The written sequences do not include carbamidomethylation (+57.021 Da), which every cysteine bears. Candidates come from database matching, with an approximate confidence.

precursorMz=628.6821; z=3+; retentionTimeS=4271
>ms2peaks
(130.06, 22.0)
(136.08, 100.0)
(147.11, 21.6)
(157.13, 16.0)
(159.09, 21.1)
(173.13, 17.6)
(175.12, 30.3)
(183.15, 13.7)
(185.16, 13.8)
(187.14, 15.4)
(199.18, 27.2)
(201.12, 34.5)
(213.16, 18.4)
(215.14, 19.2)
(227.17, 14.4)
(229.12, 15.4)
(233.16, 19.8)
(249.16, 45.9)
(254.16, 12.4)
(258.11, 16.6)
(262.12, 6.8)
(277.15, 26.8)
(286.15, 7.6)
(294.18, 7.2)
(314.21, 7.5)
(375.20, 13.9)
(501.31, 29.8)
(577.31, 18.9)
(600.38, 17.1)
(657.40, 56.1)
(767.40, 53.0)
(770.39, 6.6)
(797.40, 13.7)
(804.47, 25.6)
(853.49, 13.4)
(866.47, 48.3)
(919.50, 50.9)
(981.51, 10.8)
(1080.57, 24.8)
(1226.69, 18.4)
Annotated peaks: 175.12 (y1), 501.31 (y4), 600.38 (y5), 657.40 (y6), 804.47 (y7), 919.50 (y8), 254.16 (b2), 767.40 (b7), 866.47 (b8), 1080.57 (b10), 375.20 (b7-H2O²⁺)
Leading candidate: RPGLLN[Deamidated]DVVDFGVNLVR
Chance of being right: 0.90
Alternative assignments: none
Modified residues: deamidation on N6; Molecular formula: C84H138N24O25; Matched intensity: 38%; Cleavages seen: 9 of 16; Order not fixed by the main ion series: R1-P2, G3-D7, N14-V16

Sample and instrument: organism=Bos taurus. Genome-centric metaproteomics of rumen fluid from lactating dairy cows and goats fed a control hay/concentrate diet or a diet supplemented with corn oil and wheat starch, which lowers methane emission. The study asks what metabolic niches rumen ciliate protozoa occupy relative to bacteria and how diet shifts them; an independent bull feeding dataset was used for validation. Recorded for this sample: material: rumen fluid; extract: SDS lysate, in-gel tryptic digest. The digest was prepared with trypsin. Mass spectrometer: Q Exactive HF.